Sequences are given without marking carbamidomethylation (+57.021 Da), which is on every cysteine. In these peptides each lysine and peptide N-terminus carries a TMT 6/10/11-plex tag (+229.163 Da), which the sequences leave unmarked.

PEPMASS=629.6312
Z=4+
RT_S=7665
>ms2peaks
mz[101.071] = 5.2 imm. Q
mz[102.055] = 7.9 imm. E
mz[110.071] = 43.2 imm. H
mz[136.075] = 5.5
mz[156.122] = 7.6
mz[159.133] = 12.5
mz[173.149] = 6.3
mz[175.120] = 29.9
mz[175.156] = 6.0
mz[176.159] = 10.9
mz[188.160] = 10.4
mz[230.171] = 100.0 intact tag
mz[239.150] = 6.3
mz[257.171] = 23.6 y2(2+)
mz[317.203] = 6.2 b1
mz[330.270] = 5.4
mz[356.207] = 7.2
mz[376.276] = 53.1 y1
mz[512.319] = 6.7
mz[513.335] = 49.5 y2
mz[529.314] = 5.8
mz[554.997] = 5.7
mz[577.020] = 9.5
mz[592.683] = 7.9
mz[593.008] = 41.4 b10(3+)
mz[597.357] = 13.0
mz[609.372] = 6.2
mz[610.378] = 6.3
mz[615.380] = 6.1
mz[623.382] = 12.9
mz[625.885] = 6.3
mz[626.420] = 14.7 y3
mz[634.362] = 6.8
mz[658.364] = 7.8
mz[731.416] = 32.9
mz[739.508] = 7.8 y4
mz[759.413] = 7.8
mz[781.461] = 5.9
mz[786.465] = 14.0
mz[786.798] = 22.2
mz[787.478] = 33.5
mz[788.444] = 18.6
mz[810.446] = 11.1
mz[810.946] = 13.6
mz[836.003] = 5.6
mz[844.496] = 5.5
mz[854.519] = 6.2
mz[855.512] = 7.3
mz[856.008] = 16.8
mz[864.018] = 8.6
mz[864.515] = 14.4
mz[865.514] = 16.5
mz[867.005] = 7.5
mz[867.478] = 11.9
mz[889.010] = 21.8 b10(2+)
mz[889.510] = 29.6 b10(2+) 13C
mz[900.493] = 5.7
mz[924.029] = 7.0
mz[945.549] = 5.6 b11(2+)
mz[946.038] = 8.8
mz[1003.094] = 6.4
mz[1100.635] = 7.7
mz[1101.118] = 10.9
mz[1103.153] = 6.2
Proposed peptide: SKGSTKQEQDLLHK
Probability correct: 90%
Backbone bonds with an ion: 5 of 13; Taxon: Mus musculus; Order not fixed by the main ion series: K2-D10

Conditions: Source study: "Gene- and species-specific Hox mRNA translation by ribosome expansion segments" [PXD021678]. The analysed material came from Mus musculus. Conditions of this sample: strain: C3H/10T1/2; material: cell lysate; extract: 4xS1m aptamer RNA pulldown, RNase A eluate. The proteins underwent trypsin digestion. Acquisition: HCD on LTQ Orbitrap Elite.